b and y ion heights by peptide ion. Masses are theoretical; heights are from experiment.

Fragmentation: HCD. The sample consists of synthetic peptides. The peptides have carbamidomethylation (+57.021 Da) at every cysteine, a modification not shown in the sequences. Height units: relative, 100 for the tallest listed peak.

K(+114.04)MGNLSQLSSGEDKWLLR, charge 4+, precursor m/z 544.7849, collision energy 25
175.119	3	y1
288.203	2	y2
329.671	3	b5^2
373.187	9	b6^2
374.186	4	b2
397.544	1	y10^3
401.287	4	y3
415.748	2	y6^2
431.207	1	b3
435.238	2	y11^3
437.216	6	b7^2
480.269	1	y7^2
493.758	3	b8^2
506.935	3	y13^3
508.780	10	y8^2
537.274	2	b9^2
544.630	6	y14^3
545.250	31	b4
552.296	26	y9^2
595.812	100	y10^2
652.354	87	y11^2
658.334	38	b5
715.461	3	y5
716.383	48	y12^2
745.366	9	b6
759.899	17	y13^2
830.488	2	y6
873.425	14	b7
1016.552	2	y8
1103.584	2	y9
1190.616	3	y10

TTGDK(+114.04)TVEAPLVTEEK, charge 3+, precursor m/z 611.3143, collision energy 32
147.113	8	y1
203.103	21	b2
276.155	14	y2
405.198	6	y3
408.229	55	y7^2
506.246	43	y4
605.314	52	y5
617.289	7	b5
718.398	29	y6
815.451	100	y7
817.405	8	b7
886.488	25	y8
946.448	7	b8
1015.531	27	y9
1017.485	11	b9
1114.599	5	y10
1215.647	7	y11

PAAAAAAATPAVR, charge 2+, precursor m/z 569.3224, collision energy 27
169.097	38	b2
175.119	5	y1
240.134	61	b3
311.171	62	b4
382.208	54	b5
442.277	18	y4
453.246	40	b6
524.283	25	b7
543.325	30	y5
595.320	11	b8
614.362	59	y6
685.399	81	y7
696.367	7	b9
756.436	100	y8
827.473	74	y9
898.510	39	y10
969.548	43	y11
1040.585	14	y12

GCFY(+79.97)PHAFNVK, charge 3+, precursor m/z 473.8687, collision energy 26
147.113	7	y1
218.059	18	b2
246.181	3	y2
358.198	10	y6^2
360.224	1	y3
406.724	20	y7^2
507.293	3	y4
528.239	18	y8^2
578.330	9	y5
601.773	100	y9^2
715.389	3	y6
812.441	33	y7

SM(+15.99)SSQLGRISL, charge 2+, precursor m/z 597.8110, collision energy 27
132.102	13	y1
219.134	30	y2
235.075	58	b2
322.107	17	b3
332.218	7	y3
432.206	19	b8^2
488.319	7	y4
488.748	12	b9^2
532.264	21	b10^2
545.341	60	y5
650.281	6	b6
658.425	36	y6
786.483	31	y7
863.404	19	b8
873.515	36	y8
960.547	100	y9
976.488	21	b9
1063.520	9	b10

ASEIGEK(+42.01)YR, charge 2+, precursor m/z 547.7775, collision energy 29
159.076	9	b2
175.119	7	y1
288.119	21	b3
338.182	7	y2
347.680	5	y5^2
401.203	2	b4
404.222	8	y6^2
508.288	12	y3
637.330	12	y4
694.352	100	y5
807.436	36	y6
936.479	13	y7
1023.511	2	y8

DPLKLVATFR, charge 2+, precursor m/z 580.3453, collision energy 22
213.087	1	b2
326.171	5	b3
417.763	2	y7^2
423.235	2	y3
454.266	5	b4
474.305	6	y8^2
494.272	4	y4
522.832	100	y9^2
567.350	5	b5
593.341	8	y5
666.419	3	b6
706.425	15	y6
834.520	5	y7

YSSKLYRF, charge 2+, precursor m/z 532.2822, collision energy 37
166.086	4	y1
251.103	12	b2
322.187	7	y2
363.719	13	y5^2
407.235	14	y6^2
449.743	4	b7^2
450.751	27	y7^2
466.230	1	b4
485.251	47	y3
598.335	100	y4
726.430	31	y5
813.462	66	y6
900.494	55	y7

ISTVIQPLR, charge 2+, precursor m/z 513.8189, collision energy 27
175.119	5	y1
201.123	31	b2
302.171	6	b3
313.703	15	y5^2
363.237	3	y6^2
385.256	37	y3
401.239	13	b4
413.761	7	y7^2
457.277	1	y8^2
513.314	57	y4
514.324	10	b5
626.398	100	y5
642.382	1	b6
725.467	31	y6
826.515	57	y7
913.547	43	y8